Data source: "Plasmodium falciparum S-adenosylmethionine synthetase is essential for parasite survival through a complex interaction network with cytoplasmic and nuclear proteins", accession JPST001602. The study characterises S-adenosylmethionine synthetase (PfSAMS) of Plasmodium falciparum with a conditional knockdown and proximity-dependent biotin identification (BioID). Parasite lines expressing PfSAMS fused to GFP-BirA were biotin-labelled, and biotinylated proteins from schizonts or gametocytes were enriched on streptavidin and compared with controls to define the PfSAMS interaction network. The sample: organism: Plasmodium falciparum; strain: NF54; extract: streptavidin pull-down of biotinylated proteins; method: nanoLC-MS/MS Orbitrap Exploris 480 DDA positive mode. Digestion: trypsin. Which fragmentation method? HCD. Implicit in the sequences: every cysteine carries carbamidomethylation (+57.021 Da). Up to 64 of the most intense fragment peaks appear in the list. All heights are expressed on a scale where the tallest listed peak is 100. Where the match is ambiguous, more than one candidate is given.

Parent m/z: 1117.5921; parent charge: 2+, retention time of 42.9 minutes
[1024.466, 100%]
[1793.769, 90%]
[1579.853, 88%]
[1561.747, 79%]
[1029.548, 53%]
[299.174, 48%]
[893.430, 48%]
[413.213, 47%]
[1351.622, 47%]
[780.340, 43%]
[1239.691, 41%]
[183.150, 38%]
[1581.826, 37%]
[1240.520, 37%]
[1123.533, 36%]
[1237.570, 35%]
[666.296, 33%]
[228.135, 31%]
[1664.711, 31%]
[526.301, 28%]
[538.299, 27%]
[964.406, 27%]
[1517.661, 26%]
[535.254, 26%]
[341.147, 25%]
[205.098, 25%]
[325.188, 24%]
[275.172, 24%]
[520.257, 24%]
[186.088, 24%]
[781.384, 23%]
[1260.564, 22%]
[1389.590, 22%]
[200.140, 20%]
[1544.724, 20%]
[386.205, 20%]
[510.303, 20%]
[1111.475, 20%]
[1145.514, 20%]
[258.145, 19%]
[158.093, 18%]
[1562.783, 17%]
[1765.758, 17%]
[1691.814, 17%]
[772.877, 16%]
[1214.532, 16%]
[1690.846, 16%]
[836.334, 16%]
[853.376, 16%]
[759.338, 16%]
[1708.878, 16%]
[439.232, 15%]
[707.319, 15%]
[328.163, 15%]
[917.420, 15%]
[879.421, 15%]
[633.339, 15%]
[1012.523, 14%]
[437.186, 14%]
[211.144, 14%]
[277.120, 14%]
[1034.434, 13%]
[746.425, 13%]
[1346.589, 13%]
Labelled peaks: 158.093: a2 | 186.088: b2 | 258.145: y2-NH3 | 275.172: y2 | 299.174: b3 | 341.147: EPN internal | 413.213: b4 | 520.257: y4 | 526.301: b5 | 633.339: y5 | 746.425: y6 | 1012.523: y8-NH3 | 1029.548: y8 | 1239.691: y10 | 1579.853: y13 | 1690.846: y14-H2O | 1708.878: y14
Proposed sequence: NALNIEPNEPLPWLINMQK (99%)
Modified residues: none
Elemental formula: C101H160N26O29S
Monoisotopic mass: 2233.1565 Da
Error: +5.9 ppm
Bonds covered: 11 of 18
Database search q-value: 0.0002